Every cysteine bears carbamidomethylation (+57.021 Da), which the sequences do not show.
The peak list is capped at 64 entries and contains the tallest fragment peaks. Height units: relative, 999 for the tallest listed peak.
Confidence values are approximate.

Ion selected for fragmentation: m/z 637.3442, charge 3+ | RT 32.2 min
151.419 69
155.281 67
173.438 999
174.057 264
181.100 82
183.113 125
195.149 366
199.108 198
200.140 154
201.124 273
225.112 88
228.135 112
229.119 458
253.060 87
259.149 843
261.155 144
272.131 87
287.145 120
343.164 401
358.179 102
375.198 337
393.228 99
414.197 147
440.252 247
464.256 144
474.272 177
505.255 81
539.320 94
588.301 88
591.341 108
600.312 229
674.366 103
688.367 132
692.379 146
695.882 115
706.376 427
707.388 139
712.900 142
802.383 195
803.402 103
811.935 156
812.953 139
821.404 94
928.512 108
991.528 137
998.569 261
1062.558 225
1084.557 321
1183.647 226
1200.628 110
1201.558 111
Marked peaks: 201.124: a(2) | 229.119: b(2) | 261.155: y(2) | 343.164: b(3) | 375.198: y(3) | 414.197: internal DNLA | 474.272: y(4) | 600.312: y(11)^2 | 692.379: y(13)^2 | 803.402: y(7)-H2O | 821.404: y(7) | 991.528: y(9) | 998.569: y(10)-CH4SO | 1062.558: y(10)
Putative IDs:
1) LDNLAALHAGLM[Oxidation]SLVNNK - confident
Elemental formula: C82H140N24O26S
Theoretical neutral mass: 1909.0091 Da
Precursor error: +0.9 ppm
Source protein: M18 family aminopeptidase (HMPREF0397_1392, D5RDV7)
Location: 234-251
Precursor neutral mass: 1909.011 Da

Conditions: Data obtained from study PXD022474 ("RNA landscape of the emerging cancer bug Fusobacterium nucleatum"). The sample was taken from Fusobacterium nucleatum subsp. nucleatum ATCC 23726. The sample: strain: ATCC 23726. The digestion used trypsin. Instrument: Orbitrap Fusion; fragmentation: HCD.